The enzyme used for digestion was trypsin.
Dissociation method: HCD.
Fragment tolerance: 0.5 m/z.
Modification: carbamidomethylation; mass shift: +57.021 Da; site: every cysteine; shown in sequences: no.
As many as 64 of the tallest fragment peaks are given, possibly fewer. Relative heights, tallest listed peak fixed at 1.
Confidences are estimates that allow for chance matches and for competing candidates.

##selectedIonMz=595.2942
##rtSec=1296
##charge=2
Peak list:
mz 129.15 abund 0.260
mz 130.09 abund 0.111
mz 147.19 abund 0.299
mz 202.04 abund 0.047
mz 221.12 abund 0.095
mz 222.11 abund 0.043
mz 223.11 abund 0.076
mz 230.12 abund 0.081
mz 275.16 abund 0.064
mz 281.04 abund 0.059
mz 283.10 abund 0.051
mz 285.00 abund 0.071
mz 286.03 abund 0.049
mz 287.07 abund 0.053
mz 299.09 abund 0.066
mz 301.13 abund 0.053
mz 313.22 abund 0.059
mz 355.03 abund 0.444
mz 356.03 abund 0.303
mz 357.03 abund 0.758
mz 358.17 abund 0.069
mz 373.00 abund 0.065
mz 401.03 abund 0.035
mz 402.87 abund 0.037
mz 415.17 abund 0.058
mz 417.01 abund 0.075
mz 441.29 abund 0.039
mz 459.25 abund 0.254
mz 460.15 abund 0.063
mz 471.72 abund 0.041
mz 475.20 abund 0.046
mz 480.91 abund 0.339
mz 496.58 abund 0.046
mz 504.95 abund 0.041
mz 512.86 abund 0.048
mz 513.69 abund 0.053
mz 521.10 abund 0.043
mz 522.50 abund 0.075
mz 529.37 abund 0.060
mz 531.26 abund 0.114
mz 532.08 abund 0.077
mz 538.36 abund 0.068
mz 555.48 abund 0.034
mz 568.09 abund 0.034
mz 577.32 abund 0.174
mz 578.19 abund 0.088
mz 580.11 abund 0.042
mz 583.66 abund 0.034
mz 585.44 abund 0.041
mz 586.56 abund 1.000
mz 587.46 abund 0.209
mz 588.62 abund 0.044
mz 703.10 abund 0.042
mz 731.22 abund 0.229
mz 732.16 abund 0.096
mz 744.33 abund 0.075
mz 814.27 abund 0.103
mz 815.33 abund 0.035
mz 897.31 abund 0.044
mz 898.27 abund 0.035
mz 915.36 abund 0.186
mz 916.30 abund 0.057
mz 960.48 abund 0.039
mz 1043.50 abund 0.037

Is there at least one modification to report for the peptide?
Negative.

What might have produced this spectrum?
NDSEREPSKK
Assignment confidence: 99%

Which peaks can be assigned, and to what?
{"129.15": "y1-H2O", "147.19": "y1", "202.04": "a2", "230.12": "b2", "275.16": "y2", "299.09": "b3-H2O", "441.29": "y4-H2O", "459.25": "y4", "460.15": "y4 isotope", "480.91": "y8++", "586.56": "p-H2O++", "731.22": "b6", "732.16": "b6 isotope", "744.33": "y6", "897.31": "b8-H2O", "915.36": "b8", "916.30": "b8 isotope", "960.48": "y8", "1043.50": "b9"}